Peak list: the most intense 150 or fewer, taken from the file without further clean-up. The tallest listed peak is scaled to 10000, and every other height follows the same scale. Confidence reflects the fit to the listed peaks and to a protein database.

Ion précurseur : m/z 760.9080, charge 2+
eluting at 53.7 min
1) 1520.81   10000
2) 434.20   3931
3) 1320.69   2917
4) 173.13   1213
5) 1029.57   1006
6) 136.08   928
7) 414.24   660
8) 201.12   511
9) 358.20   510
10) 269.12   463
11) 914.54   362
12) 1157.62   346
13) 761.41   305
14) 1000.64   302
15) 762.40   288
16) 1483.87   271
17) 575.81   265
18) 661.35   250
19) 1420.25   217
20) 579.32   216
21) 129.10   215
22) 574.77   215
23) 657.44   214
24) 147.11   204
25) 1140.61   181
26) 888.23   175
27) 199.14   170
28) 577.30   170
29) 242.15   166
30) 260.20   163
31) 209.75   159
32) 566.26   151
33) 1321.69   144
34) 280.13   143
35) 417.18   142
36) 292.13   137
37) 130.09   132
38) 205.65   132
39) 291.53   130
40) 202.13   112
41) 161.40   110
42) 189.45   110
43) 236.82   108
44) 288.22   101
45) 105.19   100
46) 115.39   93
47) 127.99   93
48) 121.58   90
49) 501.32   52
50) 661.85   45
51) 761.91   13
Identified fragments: 147.11 = y1 +K; 260.20 = y2 +L; 657.44 = y5 +QRI; 914.54 = y7 +QE; 1029.57 = y8 +D; 1157.62 = y9 +Q; 579.32 = y9++; 1320.69 = y10 +Y; 201.12 = b2 +SI; 574.77 = b9++; 129.10 = y1-H2O; 130.09 = y1-NH3; 1140.61 = y9-NH3; 566.26 = b9-NH3++; 173.13 = a2; 1520.81 = precursor; 136.08 = Y immonium; 202.13 = b2 isotope; 1321.69 = y10 isotope
Likeliest peptide: SIYQDQEQRILK
Probability correct: 99%
Monoisotopic mass: 1519.7995 Da
Precursor mass error: +1.3 ppm
Share of listed intensity explained: 66%
Backbone bonds with an ion: 8 of 11
Organism: Homo sapiens
Precursor neutral mass: 1519.801 Da
Stretches of unproven order: S1-I2, Q6-E7, Q8-R9

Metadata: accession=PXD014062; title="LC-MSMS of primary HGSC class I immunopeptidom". Organism: Homo sapiens. Conditions of this sample: material: ovarian tumor tissue; clinical group: high-grade serous ovarian carcinoma; extract: MHC class I immunoprecipitated peptides (W6/32). The peptides under study were measured in the absence of a protease digestion step. The mass spectrometer was Q Exactive HF.